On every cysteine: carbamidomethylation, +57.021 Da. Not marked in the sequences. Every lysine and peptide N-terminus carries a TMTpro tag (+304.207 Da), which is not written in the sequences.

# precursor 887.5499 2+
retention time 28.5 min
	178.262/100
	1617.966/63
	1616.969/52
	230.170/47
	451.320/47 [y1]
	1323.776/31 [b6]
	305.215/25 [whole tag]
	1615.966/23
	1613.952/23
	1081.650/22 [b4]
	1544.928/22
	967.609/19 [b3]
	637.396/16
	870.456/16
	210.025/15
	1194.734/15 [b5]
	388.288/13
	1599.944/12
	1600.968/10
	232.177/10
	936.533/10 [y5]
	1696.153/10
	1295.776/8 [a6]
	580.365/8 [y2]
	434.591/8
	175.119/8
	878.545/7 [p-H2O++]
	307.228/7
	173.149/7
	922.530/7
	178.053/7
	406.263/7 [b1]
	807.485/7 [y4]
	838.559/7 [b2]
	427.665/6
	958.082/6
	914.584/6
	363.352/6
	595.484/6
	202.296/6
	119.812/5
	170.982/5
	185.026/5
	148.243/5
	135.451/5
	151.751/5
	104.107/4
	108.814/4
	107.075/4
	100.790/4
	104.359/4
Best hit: TKENLEK
Conf.: 0.99
Could also be: none close
Elemental formula: C60[13C]21H139N13[15N]6O23
Calculated monoisotopic mass: 1773.0818 Da
Mass error: +2.0 ppm
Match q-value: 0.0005
Protein: Caveolae-associated protein 1 (Cavin1, O54724)
Taxon: Mus musculus

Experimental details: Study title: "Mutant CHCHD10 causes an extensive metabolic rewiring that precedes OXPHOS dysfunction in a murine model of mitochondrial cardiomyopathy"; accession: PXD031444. Organism: Mus musculus. Recorded for this sample: material: heart. Digestion enzyme: trypsin. Instrument used: Orbitrap Fusion Lumos. Fragmentation used: HCD.